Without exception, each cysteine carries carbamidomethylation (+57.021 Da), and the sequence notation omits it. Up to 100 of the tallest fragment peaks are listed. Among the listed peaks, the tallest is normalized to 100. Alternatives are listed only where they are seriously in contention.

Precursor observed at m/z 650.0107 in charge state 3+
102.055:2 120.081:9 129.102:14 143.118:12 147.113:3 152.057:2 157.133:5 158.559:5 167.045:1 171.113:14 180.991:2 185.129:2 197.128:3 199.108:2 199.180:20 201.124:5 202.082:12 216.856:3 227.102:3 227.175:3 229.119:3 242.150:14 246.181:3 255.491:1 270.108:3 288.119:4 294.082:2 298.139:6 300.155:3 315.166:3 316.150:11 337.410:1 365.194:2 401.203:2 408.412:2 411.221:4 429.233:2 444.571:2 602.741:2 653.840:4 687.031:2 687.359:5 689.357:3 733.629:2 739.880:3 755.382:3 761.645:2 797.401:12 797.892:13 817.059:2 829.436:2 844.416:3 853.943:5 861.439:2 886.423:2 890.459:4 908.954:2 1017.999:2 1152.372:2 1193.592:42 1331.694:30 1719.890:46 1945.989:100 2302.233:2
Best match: GLAIDTALPSGEEFPRFK
Estimated probability: 90%
Competing matches: none
PTMs: none
Formula: C89H138N22O27
Bonds covered: 8 of 17
Protein match: Glucans biosynthesis protein G (mdoG, P67556)
Protein positions: 172-189
Observed mass: 1947.010 Da
Stretches of unproven order: G1-L2, P9-F17
What each peak is: E immonium 102.06, F immonium 120.08, y1-H2O+ 129.10, a2+ 143.12, y1+ 147.11, b2+ 171.11, b3+ 242.15, DTA-H2O internal 270.11, DTA internal 288.12, AID internal 300.16, AIDT internal 401.20, y11++ 653.84, y12++ 689.36, y13++ 739.88, y14++ 797.40, y15++ 853.94, y10+ 1193.59

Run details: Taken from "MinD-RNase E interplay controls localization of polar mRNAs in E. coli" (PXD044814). The sample was taken from Escherichia coli. Digestion enzyme: trypsin. The spectra were recorded on Q Exactive Plus. Fragment m/z values are singly charged equivalents where a charge could be assigned, and as recorded otherwise.